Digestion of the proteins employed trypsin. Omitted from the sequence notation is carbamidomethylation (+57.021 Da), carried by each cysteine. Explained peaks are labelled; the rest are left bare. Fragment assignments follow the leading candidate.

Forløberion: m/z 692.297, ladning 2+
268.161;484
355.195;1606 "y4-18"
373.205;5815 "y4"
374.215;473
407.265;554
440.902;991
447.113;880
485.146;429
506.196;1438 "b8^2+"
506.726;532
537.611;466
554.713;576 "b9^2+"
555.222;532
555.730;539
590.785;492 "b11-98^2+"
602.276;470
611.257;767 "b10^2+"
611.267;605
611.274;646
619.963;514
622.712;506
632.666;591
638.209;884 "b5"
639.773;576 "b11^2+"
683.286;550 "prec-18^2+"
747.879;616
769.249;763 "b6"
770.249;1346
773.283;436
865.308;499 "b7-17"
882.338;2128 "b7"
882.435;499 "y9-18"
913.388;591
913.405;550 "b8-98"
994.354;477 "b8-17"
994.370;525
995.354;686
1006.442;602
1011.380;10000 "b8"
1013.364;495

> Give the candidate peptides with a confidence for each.
CRS[+79.9663]PGMLEPLGS - firm, 99%

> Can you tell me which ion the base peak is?
The ion b8 accounts for m/z 1011.380: the first 8 residues (CRSPGMLE), charge 1+.

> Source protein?
Serine/arginine repetitive matrix protein 2 (SRRM2, Q9UQ35), residues 2130 to 2141.

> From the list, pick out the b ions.
b5, b6, b7, b8, b9, b10 and b11.

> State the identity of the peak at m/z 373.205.
The signal at m/z 373.205 is annotated y4: the last 4 residues (PLGS), charge 1+.